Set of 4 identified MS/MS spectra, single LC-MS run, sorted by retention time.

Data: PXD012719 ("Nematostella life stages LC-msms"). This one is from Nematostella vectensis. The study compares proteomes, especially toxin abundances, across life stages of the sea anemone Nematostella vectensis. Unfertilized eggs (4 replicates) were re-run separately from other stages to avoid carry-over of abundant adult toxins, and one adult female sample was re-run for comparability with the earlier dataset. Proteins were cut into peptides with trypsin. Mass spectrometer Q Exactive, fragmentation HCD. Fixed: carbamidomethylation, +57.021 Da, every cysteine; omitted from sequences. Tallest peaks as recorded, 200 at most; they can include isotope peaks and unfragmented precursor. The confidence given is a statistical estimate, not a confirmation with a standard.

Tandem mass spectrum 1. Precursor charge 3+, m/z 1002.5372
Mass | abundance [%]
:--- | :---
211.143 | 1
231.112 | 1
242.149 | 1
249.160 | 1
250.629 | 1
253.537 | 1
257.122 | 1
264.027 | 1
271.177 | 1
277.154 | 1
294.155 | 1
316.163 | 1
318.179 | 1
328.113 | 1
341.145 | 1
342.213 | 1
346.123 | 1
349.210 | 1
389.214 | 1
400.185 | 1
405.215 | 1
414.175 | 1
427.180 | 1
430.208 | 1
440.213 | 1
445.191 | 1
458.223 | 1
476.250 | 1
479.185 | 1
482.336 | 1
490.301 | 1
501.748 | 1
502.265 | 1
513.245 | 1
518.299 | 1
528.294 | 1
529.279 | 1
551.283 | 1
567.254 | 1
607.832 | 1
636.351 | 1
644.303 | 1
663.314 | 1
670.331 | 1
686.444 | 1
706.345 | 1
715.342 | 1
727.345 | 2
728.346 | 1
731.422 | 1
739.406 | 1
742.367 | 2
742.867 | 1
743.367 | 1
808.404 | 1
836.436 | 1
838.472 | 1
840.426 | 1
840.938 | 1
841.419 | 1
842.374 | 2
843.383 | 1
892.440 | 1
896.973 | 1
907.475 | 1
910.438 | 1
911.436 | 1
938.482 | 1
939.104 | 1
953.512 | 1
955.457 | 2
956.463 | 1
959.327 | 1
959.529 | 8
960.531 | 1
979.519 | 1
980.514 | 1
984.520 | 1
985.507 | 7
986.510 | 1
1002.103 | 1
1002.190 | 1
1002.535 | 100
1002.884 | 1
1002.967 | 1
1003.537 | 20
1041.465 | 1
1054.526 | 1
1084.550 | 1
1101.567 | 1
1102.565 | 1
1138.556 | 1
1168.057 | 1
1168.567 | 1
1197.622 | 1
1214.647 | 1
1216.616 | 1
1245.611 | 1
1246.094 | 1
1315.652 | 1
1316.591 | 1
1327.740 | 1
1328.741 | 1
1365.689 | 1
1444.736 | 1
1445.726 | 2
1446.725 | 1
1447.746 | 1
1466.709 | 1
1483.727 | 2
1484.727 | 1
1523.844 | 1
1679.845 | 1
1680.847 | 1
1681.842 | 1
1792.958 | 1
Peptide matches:
1. YIAGLAGNNQVILPVPAFNVINGGSHAGNK (confidence 90%)
Annotation: 318.18: y3, 389.21: y4, 670.33: y7, 727.35: y8, 277.15: b2, 405.22: b4, 518.30: b5, 1101.57: b11, 1214.65: b12, 1327.74: b13, 1523.84: b15, 1084.55: b11-NH3, 1197.62: b12-NH3, 249.16: a2, 490.30: a5, 1002.54: precursor^3, 728.35: y8+i, 1102.57: b11+i, 1328.74: b13+i

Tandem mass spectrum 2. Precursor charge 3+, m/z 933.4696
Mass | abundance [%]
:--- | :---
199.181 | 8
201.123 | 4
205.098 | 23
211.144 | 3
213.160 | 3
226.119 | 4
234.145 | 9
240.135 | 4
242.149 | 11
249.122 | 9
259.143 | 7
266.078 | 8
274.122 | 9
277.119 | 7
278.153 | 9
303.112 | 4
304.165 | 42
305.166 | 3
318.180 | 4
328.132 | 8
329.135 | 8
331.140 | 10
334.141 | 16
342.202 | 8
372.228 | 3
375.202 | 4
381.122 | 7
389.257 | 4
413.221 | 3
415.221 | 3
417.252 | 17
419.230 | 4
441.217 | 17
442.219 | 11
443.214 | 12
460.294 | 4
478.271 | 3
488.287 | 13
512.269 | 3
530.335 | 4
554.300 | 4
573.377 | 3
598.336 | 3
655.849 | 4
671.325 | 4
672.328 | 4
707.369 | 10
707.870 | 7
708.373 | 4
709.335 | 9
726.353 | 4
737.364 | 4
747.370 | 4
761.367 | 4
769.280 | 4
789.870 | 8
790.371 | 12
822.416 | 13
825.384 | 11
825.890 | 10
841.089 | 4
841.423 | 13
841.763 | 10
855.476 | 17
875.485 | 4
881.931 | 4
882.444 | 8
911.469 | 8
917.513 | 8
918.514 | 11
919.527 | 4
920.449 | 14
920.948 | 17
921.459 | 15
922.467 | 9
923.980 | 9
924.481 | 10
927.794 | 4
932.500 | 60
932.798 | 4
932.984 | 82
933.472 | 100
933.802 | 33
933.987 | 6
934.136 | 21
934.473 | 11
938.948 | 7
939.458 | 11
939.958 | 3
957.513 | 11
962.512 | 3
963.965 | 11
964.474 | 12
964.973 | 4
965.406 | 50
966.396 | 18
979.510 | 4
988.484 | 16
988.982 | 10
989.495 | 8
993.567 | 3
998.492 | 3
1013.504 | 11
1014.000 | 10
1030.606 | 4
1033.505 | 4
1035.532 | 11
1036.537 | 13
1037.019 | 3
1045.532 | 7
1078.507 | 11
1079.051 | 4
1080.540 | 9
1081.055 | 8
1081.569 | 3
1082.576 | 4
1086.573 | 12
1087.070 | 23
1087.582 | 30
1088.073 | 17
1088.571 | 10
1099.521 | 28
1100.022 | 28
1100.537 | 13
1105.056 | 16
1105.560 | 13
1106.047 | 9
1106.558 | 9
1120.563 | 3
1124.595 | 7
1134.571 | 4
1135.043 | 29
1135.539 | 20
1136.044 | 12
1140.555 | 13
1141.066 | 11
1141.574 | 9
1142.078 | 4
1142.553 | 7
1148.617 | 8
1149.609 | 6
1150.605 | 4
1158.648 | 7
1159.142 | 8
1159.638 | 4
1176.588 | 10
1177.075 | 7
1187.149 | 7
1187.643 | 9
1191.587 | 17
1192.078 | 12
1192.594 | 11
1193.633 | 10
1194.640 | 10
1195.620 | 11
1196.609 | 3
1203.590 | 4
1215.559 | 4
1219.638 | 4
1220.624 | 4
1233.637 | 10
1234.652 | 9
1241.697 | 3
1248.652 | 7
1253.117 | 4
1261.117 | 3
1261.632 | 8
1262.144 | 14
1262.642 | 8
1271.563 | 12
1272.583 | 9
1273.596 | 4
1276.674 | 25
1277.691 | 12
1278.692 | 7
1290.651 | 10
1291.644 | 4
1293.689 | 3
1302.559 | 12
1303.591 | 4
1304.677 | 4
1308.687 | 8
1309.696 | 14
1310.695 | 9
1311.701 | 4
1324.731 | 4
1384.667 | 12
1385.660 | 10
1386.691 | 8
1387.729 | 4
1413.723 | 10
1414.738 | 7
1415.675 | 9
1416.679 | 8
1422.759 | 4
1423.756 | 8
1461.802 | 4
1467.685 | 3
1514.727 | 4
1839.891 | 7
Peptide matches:
1. GFVILAGDVSPIDVISHIPVMCEDSK (confidence 90%)
Annotation: 234.15: y2, 769.28: y6, 965.41: y8, 1078.51: y9, 1215.56: y10, 1302.56: y11, 1415.68: y12, 1514.73: y13, 1839.89: y16, 920.45: y16^2, 963.97: y17^2, 1013.50: y18^2, 1099.52: y20^2, 1135.04: y21^2, 1191.59: y22^2, 205.10: b2, 304.17: b3, 417.25: b4, 530.34: b5, 917.51: b18^2, 389.26: a4, 927.79: precursor-NH3^3, 933.47: precursor^3, 242.15: int. LAG, 415.22: int. DVIS, 305.17: b3+i, 920.95: y16^2+i, 933.80: precursor^3+i, 934.14: precursor^3+2i, 934.47: precursor^3+3i, 964.47: y17^2+i, 964.97: y17^2+2i, 1014.00: y18^2+i, 1100.02: y20^2+i, 1135.54: y21^2+i, 1136.04: y21^2+2i, 1192.08: y22^2+i, 1416.68: y12+i
Probably mixed in: FEGLAAHDAMVELHGALNVIACSLMK/3 at m/z 933.13, with 277.12: b2, 278.15: y2, 334.14: b3, 478.27: y4, 709.34: y6, 726.35: b7, 822.42: y7, 1035.53: y9, 1148.62: y10, 1271.56: b12, 1276.67: y12

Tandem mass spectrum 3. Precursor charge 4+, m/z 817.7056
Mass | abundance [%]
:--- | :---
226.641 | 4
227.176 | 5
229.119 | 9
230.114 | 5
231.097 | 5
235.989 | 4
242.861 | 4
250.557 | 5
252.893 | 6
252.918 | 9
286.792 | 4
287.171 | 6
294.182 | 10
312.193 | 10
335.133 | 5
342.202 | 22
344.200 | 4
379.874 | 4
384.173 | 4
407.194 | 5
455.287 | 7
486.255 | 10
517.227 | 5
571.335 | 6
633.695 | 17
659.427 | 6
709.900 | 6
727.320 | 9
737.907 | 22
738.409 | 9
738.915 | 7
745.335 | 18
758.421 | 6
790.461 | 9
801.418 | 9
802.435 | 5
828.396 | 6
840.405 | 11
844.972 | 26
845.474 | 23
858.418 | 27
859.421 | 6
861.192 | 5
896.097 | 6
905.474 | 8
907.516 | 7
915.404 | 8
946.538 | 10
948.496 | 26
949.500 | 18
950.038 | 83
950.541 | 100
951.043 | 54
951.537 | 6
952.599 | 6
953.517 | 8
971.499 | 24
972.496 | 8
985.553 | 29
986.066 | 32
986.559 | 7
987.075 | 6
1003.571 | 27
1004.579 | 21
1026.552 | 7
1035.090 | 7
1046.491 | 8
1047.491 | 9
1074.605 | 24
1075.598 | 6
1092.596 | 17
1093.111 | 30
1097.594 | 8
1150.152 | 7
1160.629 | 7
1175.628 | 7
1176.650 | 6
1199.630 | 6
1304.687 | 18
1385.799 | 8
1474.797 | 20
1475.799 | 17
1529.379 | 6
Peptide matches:
1. SEATQDLLLLDVAPLTLGLETAGGVMTAAIKR (confidence 99%)
Annotation: 659.43: y6, 790.46: y7, 946.54: y9, 1003.57: y10, 1074.61: y11, 1304.69: y13, 1474.80: y15, 737.91: y15^2, 844.97: y17^2, 950.04: y19^2, 633.70: y19^3, 985.55: y20^2, 1035.09: y21^2, 1092.60: y22^2, 517.23: b5, 745.34: b7, 858.42: b8, 971.50: b9, 1199.63: b11, 727.32: b7-H2O, 840.41: b8-H2O, 227.18: int. LL, 229.12: int. DL, 230.11: int. TQ, 231.10: int. ET, 294.18: int. PLT-H2O, 312.19: int. PLT, 342.20: int. DLL, 455.29: int. DLLL, 738.41: y15^2+i, 738.92: y15^2+2i, 845.47: y17^2+i, 859.42: b8+i, 950.54: y19^2+i, 951.04: y19^2+2i, 951.54: y19^2+3i, 972.50: b9+i, 1004.58: y10+i, 1475.80: y15+i

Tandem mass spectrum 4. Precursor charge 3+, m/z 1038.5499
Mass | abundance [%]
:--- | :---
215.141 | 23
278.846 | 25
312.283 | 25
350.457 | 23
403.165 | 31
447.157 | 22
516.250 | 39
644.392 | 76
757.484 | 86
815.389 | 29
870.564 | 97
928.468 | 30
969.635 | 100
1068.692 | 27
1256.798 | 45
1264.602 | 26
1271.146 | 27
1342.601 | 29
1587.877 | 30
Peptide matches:
1. ILCELADLQDQEVGDGTTSVVILAAELLK (confidence 90%)
Annotation: 644.39: y6, 757.48: y7, 870.56: y8, 969.64: y9, 1068.69: y10, 1256.80: y12, 516.25: b4, 815.39: b7, 928.47: b8, 403.17: int. LCE